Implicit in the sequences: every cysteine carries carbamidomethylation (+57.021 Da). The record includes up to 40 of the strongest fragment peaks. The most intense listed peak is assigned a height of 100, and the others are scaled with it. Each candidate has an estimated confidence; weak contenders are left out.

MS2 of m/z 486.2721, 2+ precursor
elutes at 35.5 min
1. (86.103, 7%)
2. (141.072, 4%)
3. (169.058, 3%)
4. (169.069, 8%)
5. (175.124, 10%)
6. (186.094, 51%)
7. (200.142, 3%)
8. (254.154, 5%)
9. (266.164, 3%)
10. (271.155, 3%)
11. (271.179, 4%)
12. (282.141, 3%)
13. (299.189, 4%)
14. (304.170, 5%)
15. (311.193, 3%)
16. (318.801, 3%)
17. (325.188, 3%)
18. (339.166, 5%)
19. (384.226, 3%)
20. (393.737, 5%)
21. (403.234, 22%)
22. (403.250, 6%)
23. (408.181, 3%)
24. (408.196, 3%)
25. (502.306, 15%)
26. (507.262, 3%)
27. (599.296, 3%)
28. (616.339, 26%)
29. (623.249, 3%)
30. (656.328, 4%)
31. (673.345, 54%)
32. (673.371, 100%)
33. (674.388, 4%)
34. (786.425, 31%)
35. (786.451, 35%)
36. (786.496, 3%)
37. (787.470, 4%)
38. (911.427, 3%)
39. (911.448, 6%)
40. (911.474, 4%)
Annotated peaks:
| m/z | ion |
|---|---|
| 175.124 | y1 +R |
| 304.170 | y2 +E |
| 403.234 | y3 +V |
| 502.306 | y4 +V |
| 616.339 | y5 +N |
| 673.371 | y6 +G |
| 786.451 | y7 +I |
| 393.737 | y7(2+) |
| 186.094 | b2 +AN |
| 599.296 | y5-17 |
| 656.328 | y6-17 |
| 169.058 | b2-17 |
| 282.141 | b3-17 |
| 339.166 | b4-17 |
| 271.179 | a3 |
| 384.226 | internal IGNV |
Candidate: ANIGNVVER
Chance of being right: 99%
Chemical formula: C40H70N14O14
Precursor mass error: +10.3 ppm
Intensity explained: 63%
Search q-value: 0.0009
From protein: Uncharacterized protein (FJT64_016386, A0A6A4X647)
Organism: Amphibalanus amphitrite
Measured neutral mass: 970.530 Da

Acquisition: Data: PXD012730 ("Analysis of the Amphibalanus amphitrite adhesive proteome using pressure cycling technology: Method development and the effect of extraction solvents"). The sample was prepared from Amphibalanus amphitrite. The study develops a pressure cycling technology workflow for extracting and digesting proteins from acorn barnacle adhesive (gummy glue) for proteomics. It compares several extraction solvents under pressure (100% or 30% hexafluoroisopropanol, 8 M urea, 60% methanol and combinations), each in triplicate. Experimental condition: material: adhesive (gummy glue). Proteins were proteolysed with trypsin. Instrument = TripleTOF 5600.